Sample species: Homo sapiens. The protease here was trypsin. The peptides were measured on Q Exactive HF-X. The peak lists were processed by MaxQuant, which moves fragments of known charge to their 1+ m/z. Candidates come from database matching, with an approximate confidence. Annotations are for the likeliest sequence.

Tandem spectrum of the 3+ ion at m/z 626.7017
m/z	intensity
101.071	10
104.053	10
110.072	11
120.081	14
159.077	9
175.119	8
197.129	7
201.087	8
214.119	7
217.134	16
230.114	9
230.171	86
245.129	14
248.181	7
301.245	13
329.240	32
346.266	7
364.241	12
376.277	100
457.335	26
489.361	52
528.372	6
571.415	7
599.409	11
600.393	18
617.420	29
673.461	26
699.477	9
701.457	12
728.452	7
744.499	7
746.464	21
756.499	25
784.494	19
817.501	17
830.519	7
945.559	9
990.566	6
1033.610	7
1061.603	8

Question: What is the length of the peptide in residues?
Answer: 13 residues.

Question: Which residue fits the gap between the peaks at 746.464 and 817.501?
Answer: The step is 71.037; alanine (A) has residue mass 71.037 and matches it.

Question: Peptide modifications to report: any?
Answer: Affirmative: a TMT 6/10/11-plex tag on K2 and a TMT 6/10/11-plex tag on K13.

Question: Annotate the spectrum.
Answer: 376.277: y1 +K[+229.1629], 489.361: y2 +I, 617.420: y3 +Q, 746.464: y4 +E, 817.501: y5 +A, 945.559: y7 +GA, 457.335: b2 +VK[+229.1629], 701.457: b4 +PF, 990.566: b7 +MTG, 1061.603: b8 +A, 599.409: y3-H2O, 600.393: y3-NH3, 728.452: y4-H2O, 673.461: a4, 1033.610: a8, 159.077: int TG, 201.087: int AE, 217.134: int PF-CO, 230.114: int TGA, 245.129: int PF, 101.071: imm. Q, 104.053: imm. M, 120.081: imm. F, 230.171: intact tag

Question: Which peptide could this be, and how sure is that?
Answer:
  VK[+229.1629]PFMTGAAEQIK[+229.1629] | near certain